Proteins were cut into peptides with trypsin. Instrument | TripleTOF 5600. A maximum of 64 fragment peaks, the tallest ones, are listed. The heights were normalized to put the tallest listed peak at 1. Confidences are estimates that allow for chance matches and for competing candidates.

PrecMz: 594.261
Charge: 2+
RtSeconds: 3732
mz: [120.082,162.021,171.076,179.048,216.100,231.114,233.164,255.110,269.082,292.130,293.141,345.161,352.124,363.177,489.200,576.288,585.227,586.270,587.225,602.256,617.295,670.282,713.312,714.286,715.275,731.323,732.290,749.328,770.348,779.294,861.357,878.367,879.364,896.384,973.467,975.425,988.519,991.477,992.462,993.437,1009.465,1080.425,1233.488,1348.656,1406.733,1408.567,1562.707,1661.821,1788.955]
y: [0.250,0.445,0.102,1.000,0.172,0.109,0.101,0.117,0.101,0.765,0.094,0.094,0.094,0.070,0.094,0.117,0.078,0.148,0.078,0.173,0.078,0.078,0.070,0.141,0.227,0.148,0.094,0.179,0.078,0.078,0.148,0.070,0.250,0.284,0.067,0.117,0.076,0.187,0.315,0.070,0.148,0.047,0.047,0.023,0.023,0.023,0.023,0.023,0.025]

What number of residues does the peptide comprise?
Peptide length = 10 residues.

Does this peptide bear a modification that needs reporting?
Yes, this peptide has carbamidomethylation on C10.

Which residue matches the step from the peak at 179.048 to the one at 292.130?
Observed difference: 113.082. Matching residue: leucine or isoleucine (L/I). Residue mass: 113.084.

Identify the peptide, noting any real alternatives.
1. NTNGSQFFLC[+57.0215]	99%

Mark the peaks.
y1 = 179.048 | y2 = 292.130 | y4 = 586.270 | b2 = 216.100 | b6 = 602.256 | b7 = 749.328 | b8 = 896.384 | b9 = 1009.465 | b6-NH3 = 585.227 | b7-H2O = 731.323 | b7-NH3 = 732.290 | b8-H2O = 878.367 | b8-NH3 = 879.364 | b9-H2O = 991.477 | b9-NH3 = 992.462 | F immonium = 120.082